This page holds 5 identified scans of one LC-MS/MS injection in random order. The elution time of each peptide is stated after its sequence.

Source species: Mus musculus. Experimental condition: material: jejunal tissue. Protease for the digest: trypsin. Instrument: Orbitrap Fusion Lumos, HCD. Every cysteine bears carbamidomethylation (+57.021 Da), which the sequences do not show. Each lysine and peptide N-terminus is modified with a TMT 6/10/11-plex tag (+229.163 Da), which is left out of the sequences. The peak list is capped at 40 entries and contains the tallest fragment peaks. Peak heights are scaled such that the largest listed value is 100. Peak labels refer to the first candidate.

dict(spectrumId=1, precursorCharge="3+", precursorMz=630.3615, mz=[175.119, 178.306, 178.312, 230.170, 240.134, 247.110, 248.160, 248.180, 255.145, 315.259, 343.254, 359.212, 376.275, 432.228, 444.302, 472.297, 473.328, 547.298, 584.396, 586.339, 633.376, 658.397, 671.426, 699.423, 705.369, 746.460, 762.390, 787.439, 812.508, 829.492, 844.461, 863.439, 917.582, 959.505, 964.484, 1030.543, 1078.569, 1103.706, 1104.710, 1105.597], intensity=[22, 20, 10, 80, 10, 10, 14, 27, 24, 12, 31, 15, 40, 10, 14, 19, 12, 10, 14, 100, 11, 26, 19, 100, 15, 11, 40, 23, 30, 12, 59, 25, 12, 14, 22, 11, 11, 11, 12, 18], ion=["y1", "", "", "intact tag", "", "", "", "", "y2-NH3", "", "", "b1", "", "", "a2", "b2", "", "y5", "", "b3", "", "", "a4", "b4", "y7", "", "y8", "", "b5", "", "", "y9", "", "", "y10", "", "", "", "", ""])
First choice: ELNLILTTGGTGFAPR
Est. probability: 99%
Recorded at 112.1 min

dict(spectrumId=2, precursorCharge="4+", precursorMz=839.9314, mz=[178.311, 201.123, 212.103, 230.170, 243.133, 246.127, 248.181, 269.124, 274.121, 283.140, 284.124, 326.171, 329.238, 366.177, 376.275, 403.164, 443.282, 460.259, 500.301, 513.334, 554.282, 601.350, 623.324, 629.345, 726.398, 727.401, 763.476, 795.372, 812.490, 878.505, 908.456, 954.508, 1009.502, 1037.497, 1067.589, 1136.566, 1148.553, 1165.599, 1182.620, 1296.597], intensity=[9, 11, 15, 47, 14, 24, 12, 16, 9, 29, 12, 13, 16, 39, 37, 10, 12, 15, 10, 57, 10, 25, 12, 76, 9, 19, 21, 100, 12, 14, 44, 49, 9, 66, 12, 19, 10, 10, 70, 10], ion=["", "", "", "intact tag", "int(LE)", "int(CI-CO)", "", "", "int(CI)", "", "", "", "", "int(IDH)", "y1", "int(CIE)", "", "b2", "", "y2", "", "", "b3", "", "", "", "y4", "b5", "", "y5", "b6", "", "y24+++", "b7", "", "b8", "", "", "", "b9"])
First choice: TEYGDLEVCIEVVDSVQEAIDHIHK
Est. probability: 99%
Recorded at 123.7 min

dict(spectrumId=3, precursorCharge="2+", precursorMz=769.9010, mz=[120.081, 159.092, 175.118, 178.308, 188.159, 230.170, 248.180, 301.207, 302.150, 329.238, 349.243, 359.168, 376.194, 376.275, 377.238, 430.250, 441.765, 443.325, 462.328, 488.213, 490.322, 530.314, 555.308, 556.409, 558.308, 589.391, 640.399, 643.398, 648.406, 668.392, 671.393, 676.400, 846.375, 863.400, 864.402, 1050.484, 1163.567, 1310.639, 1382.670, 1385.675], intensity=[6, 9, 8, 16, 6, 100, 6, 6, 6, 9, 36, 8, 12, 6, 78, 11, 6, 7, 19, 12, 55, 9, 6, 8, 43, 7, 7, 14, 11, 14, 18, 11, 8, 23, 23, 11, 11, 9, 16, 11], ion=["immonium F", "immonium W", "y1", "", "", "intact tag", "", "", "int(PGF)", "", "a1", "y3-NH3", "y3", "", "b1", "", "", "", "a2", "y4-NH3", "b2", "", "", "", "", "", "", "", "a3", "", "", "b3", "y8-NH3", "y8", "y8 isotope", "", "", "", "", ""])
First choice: FLWPGFGENSR
Est. probability: 99%
Recorded at 112.3 min

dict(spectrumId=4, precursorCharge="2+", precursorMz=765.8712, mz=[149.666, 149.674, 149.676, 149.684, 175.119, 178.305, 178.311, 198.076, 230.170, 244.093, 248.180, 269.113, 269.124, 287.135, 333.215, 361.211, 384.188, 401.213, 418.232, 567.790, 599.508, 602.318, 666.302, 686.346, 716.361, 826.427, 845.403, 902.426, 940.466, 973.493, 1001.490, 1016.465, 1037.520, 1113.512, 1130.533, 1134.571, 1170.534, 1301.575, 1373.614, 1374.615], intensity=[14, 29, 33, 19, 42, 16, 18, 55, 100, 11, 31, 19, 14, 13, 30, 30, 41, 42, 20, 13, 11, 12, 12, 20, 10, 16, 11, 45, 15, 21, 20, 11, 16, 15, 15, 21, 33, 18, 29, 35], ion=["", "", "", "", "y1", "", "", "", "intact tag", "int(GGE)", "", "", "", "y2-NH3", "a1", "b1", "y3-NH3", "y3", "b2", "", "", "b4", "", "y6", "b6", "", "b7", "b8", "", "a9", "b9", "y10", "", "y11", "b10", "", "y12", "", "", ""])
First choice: MGPSGGEGVEPER
Est. probability: 99%
Recorded at 38.8 min

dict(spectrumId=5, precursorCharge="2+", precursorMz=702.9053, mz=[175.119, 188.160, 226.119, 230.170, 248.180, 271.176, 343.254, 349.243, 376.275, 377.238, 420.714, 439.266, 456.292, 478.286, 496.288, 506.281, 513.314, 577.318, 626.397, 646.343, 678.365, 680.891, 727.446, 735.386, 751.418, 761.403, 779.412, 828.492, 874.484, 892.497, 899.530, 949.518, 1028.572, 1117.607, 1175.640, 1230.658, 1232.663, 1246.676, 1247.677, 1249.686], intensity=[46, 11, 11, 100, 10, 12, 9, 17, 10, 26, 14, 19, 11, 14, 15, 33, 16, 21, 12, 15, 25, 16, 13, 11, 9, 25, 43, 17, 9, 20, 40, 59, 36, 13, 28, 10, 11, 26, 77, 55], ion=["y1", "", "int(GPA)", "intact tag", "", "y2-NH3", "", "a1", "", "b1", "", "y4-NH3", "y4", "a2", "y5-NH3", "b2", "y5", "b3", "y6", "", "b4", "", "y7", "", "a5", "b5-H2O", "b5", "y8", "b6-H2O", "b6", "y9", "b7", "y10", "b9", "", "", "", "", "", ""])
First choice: FEATTLGPALR
Est. probability: 99%
Recorded at 84.4 min